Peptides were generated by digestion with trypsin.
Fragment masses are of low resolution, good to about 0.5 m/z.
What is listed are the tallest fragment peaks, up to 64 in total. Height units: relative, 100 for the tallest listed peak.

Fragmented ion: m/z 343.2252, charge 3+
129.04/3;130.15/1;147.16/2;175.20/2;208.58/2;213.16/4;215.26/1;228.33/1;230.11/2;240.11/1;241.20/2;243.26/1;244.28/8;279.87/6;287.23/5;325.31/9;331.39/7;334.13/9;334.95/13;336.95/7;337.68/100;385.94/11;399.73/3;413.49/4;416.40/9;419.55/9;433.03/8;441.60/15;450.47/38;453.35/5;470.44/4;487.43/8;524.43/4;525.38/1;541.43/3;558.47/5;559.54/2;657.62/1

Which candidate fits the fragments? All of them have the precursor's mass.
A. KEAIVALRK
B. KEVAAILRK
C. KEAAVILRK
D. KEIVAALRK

Answer: D (KEIVAALRK). b and y ions matched to peaks: 9 for A, 6 for B, 7 for C and 13 for D.

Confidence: 99%
Fragment matches:
y1	147.16
y3	416.40
y4	487.43
y4++	244.28
y5	558.47
y5++	279.87
y6	657.62
y7++	385.94
y8++	450.47
b5	541.43
b2-NH3	241.20
b4-NH3	453.35
b5-NH3	524.43
b8++ or y8-H2O++	441.60
precursor-H2O+++	337.68
b5-NH3 13C	525.38
y5 13C	559.54